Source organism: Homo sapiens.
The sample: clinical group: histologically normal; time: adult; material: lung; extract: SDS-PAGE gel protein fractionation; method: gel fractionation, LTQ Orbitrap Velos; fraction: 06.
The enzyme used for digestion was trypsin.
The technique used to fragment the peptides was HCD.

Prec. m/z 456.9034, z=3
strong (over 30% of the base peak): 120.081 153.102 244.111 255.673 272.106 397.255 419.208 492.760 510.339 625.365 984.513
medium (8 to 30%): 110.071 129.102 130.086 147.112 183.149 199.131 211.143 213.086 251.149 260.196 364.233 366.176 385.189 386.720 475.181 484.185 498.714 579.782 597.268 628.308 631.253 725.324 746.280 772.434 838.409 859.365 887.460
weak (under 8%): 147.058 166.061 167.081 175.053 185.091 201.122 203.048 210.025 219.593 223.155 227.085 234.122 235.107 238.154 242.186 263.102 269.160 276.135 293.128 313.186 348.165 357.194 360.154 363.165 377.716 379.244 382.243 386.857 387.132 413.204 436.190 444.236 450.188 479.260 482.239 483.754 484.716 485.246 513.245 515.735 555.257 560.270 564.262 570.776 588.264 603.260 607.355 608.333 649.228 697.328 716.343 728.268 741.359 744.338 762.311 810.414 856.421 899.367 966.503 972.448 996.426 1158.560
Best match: [Carbamyl]-IPMPDFDLHLK 0.99
Chemical formula: C63H97N15O17S; Monoisotopic mass: 1367.6908 Da; Precursor error: -1.7 ppm; Backbone bonds with an ion: 8 of 10; From protein: Neuroblast differentiation-associated protein AHNAK (AHNAK, Q09666); Location: 2963-2973; Protein's organism: Homo sapiens
Annotation:
110.07,imm. H
120.08,imm. F
129.10,a(1)
130.09,y(1)-NH3
147.11,y(1)
185.09,internal-PD-CO
199.13,y(3) 2+
213.09,internal-PD
223.16,internal-LH-CO
235.11,internal-DF-CO
242.19,y(2)-H2O
251.15,internal-LH
255.67,y(4) 2+
260.20,y(2)
263.10,internal-DF
313.19,y(5) 2+
357.19,a(3)
360.15,internal-PDF
364.23,internal-LHL
366.18,internal-DLH
377.72,y(6)-H2O 2+
379.24,y(3)-H2O
385.19,b(3)
386.72,y(6) 2+
397.26,y(3)
444.24,y(7) 2+
475.18,internal-PDFD
479.26,internal-DLHL
482.24,b(4)
483.75,y(8)-H2O 2+
492.76,y(8) 2+
510.34,y(4)
513.25,internal-FDLH
555.26,b(9) 2+
588.26,internal-PDFDL
597.27,b(5)
607.36,y(5)-H2O
608.33,y(5)-NH3
625.37,y(5)
716.34,a(6)
725.32,internal-PDFDLH
744.34,b(6)
772.43,y(6)
859.37,b(7)
887.46,y(7)
966.50,y(8)-H2O
972.45,b(8)
984.51,y(8)